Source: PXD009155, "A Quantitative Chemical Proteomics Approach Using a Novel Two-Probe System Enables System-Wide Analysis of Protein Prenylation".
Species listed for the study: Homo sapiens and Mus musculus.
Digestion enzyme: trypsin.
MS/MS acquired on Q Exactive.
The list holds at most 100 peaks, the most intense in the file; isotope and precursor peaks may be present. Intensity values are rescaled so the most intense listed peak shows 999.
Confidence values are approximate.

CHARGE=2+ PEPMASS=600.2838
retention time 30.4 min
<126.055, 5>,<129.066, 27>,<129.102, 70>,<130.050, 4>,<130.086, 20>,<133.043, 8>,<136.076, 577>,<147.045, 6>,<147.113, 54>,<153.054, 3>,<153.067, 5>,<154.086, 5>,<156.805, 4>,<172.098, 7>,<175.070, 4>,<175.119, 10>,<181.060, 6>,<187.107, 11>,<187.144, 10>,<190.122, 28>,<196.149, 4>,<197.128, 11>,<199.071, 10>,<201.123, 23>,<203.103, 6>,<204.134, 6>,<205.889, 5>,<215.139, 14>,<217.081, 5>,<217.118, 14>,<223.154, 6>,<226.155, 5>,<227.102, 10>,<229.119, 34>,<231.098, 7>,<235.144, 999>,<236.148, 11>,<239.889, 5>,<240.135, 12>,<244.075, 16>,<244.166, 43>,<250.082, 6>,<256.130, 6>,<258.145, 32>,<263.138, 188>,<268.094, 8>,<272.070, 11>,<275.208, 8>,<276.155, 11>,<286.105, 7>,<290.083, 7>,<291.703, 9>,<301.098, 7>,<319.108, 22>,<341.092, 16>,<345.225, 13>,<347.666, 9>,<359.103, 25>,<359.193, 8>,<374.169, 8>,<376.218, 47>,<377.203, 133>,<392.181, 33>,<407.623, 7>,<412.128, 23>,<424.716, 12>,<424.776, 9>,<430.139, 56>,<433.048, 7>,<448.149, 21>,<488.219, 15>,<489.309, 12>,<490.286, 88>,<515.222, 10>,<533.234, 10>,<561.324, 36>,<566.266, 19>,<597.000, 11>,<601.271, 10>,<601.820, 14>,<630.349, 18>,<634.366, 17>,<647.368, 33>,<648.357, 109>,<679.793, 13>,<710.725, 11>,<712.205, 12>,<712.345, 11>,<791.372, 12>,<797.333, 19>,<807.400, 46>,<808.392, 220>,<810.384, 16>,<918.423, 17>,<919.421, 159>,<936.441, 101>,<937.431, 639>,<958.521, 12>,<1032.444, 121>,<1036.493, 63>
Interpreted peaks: 235.144: a2 | 937.431: y8 | 136.076: imm. Y | 808.392: y7 | 263.138: b2 | 919.421: y8-H2O | 377.203: y3 | 648.357: y6 | 490.286: y4 | 129.102: y1-H2O | 1036.493: y9 | 147.113: y1 | 561.324: y5 | 229.119: int VE | 392.181: b3 | 258.145: y2-H2O | 201.123: int VE-CO | 319.108: int C[+57.0215]SA | 448.149: int EC[+57.0215]SA | 130.086: y1-NH3 | 630.349: y6-H2O | 215.139: int LT | 272.070: int EC[+57.0215]-H2O | 197.128: int LT-H2O | 236.148: a2 M+1 | 276.155: y2 | 187.144: int LT-CO | 133.043: imm. C(cam) | 374.169: b3-H2O | 359.193: y3-H2O | 301.098: int C[+57.0215]SA-H2O | 290.083: int EC[+57.0215] | 231.098: int TQ[+0.9840] | 203.103: int TQ[+0.9840]-CO
What it could be: {"YVEC[+57.0215]SALTQ[+0.9840]K": 0.99}
PTMs: carbamidomethylation on C4 and deamidation on Q9
Elemental formula: C51H82N12O19S
Explained intensity: 77%
Bonds covered: 9 of 9
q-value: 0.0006
Measured neutral mass: 1198.553 Da